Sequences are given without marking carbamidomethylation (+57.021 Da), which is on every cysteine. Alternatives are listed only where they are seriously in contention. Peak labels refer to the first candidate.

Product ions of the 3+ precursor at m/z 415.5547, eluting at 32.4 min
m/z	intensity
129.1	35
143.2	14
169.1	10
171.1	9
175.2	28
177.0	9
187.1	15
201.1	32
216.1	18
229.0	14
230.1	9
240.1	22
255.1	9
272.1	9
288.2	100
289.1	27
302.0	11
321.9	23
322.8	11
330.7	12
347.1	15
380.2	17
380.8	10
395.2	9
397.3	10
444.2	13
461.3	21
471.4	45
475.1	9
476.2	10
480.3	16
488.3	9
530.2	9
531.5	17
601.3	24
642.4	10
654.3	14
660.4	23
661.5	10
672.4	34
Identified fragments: 175.2 (y1 +R), 288.2 (y2 +I), 531.5 (y4 +KD), 660.4 (y5 +E), 330.7 (y5++), 480.3 (y8++ +EAV), 530.2 (y9++ +V), 187.1 (b2 +EG), 471.4 (y8-H2O++), 169.1 (b2-H2O), 661.5 (y5 isotope)
Hits:
1. EGVEAVEKDIR | confident
Monoisotopic mass: 1243.6408 Da | Cleavages seen: 6 of 10 | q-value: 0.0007

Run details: The sample was sourced from Methylorubrum extorquens PA1. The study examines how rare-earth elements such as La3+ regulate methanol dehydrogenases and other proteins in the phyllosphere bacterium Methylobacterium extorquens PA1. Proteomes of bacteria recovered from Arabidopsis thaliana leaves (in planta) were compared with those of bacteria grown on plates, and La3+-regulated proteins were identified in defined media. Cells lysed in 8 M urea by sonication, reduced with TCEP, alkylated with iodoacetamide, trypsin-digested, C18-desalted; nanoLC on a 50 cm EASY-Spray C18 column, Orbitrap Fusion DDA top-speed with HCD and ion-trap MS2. Recorded for this sample: strain: PA1; material: bacterial cells. Proteins were cut into peptides with trypsin. Instrument = Orbitrap Fusion; fragmentation = HCD. Low-resolution MS/MS; allow 0.5 m/z on fragment masses.